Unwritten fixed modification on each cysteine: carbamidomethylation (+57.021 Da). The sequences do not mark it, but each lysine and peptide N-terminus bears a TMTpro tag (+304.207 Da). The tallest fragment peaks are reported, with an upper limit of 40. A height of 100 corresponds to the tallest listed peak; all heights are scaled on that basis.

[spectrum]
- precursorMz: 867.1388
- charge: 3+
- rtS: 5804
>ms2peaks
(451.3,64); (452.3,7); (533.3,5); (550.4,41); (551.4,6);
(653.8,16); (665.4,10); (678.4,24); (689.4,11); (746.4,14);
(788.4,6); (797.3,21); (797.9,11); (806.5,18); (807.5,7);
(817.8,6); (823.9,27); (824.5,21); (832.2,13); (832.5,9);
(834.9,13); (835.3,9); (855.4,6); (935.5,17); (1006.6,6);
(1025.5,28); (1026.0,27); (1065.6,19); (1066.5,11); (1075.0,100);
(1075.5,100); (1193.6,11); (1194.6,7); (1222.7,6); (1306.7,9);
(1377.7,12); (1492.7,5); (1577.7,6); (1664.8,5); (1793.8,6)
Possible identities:
1. SSWGPFVQLADTAEQQVK	confident
Formula: C105[13C]14H185N25[15N]4O35; Share of listed intensity explained: 68%; Backbone bonds with an ion: 13 of 17; Species: Streptomyces formicae
Explained peaks:
451.3: y1
550.4: y2
678.4: y3
806.5: y4
935.5: y5
1006.6: y6
1222.7: y8
817.8: y12^2+
665.4: b3
1065.6: b7
1193.6: b8
1306.7: b9
653.8: b9^2+
1377.7: b10
689.4: b10^2+
1492.7: b11
797.3: b12^2+
1664.8: b13
1793.8: b14
1025.5: b16^2+
1075.0: b17^2+
823.9: b13-H2O^2+
452.3: y1 M+1
551.4: y2 M+1
807.5: y4 M+1
1066.5: b7 M+1
1194.6: b8 M+1

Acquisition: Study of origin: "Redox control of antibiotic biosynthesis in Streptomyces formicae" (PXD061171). Species of origin: Streptomyces formicae. Conditions of this sample: material: whole-cell biomass; medium: SFM agar; time: 5 days growth. The proteins underwent trypsin digestion. Peptides were fragmented with CID and the spectra were recorded on Orbitrap Eclipse. Fragments were measured at unit resolution, so match them within 0.5 m/z.